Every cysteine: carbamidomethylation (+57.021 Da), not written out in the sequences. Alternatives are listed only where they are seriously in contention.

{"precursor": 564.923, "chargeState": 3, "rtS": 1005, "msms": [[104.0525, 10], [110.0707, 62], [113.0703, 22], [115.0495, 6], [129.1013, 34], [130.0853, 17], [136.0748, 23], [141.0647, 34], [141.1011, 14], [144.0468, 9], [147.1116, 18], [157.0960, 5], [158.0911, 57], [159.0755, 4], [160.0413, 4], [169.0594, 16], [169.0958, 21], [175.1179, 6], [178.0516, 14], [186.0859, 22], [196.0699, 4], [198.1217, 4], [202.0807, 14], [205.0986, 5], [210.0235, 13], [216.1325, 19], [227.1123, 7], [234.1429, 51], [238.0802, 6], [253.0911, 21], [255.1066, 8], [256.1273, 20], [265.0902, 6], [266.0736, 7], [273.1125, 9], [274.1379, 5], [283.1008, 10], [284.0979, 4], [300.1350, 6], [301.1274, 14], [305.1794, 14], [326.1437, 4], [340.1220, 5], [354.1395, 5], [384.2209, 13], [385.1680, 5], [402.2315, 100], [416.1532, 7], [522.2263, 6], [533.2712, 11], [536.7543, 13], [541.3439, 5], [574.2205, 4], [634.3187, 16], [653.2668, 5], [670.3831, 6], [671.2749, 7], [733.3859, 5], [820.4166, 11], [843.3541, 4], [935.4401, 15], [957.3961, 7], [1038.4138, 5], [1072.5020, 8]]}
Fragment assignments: {"y1 +K": 147.11, "y2 +S": 234.14, "y3 +A": 305.18, "y4 +P": 402.23, "y5 +M": 533.27, "y6 +T": 634.32, "y7 +V": 733.39, "y8 +S": 820.42, "y9 +D": 935.44, "y10 +H": 1072.50, "y10 2+": 536.75, "b2 +NA": 186.09, "y1-H2O": 129.10, "y1-NH3": 130.09, "y2-H2O": 216.13, "y4-H2O": 384.22, "b2-NH3": 169.06, "b3-NH3": 283.10, "a2": 158.09, "int(SA-H2O)": 141.06, "int(PA-CO)": 141.10, "int(SA)": 159.08, "int(PA)": 169.10, "int(NS)": 202.08, "int(HD)": 253.09, "int(PAS)": 256.13, "int(MPA)": 300.14, "int(YH)": 301.13, "int(HDS)": 340.12, "int(YHD)": 416.15, "imm(M)": 104.05, "imm(H)": 110.07, "imm(Y)": 136.07}
Top candidate: NANSAYHDSVTMPASK, 99%
Calculated monoisotopic mass: 1691.7573 Da
Cleavages seen: 11 of 15
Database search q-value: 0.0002
Neutral mass: 1691.747 Da

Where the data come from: Sample source (organism): Streptomyces coelicolor A3(2). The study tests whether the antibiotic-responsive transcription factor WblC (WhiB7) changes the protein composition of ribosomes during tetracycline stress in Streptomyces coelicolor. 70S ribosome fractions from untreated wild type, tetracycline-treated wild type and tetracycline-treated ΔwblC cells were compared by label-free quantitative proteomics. YEME cultures treated with 0.25 µg/ml tetracycline for 2 h; 70S ribosomes purified by sucrose gradient, urea denatured, reduced, alkylated, trypsin digested, C18 cleaned; nanoLC C18 100 min gradient, Q Exactive HCD, label-free quantification in MaxQuant. The digesting enzyme was trypsin. Precursors were fragmented using HCD; instrument: Q Exactive.